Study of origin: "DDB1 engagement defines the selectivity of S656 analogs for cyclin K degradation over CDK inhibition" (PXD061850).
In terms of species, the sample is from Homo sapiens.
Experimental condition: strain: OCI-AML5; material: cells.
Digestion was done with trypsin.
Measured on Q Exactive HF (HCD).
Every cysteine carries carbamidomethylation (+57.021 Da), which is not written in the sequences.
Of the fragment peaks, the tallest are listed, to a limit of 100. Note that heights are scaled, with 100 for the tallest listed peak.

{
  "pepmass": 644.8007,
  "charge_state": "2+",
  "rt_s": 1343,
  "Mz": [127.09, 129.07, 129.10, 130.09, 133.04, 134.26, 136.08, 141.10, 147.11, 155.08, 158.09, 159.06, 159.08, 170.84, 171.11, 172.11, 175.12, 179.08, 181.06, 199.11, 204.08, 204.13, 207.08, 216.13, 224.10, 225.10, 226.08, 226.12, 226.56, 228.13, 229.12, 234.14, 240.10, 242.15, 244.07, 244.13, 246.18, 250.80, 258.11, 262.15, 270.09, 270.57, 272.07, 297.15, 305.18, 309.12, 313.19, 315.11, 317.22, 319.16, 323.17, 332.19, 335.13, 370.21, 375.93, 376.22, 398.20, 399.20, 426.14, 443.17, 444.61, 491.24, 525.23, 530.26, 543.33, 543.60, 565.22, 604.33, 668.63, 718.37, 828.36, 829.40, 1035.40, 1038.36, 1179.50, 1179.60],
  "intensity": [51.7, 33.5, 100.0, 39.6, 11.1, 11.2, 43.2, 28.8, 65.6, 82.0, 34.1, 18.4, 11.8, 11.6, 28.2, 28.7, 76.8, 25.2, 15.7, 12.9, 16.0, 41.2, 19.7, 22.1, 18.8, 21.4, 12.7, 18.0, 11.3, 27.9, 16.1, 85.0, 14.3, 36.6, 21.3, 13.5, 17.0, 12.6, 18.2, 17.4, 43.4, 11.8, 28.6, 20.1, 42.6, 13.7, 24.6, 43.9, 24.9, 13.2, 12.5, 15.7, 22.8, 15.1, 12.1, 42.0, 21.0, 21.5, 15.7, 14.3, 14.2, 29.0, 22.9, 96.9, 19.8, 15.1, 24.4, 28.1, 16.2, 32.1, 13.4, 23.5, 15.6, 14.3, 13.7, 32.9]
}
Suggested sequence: [Delta:H(2)C(2)]-QCQQNLDAASK
Conf.: 0.90
Runners-up: nothing close
PTMs: an acetaldehyde adduct on the N-terminus | Precursor error: -0.7 ppm | Cleavages seen: 10 of 10 | Source protein: Mitotic spindle assembly checkpoint protein MAD1 (MAD1L1, Q9Y6D9) | Protein positions: 133-143 | Species: Homo sapiens | Order not fixed by the main ion series: none
Ion assignments:
147.11	y1 +K
234.14	y2 +S
305.18	y3 +A
376.22	y4 +A
491.24	y5 +D
604.33	y6 +L
718.37	y7 +N
155.08	b1 +[Delta:H(2)C(2)]-Q
315.11	b2 +C
443.17	b3 +Q
129.10	y1-H2O
130.09	y1-NH3
216.13	y2-H2O
829.40	y8-NH3
426.14	b3-NH3
127.09	a1
258.11	internal-DAA
133.04	Imm-C(cam)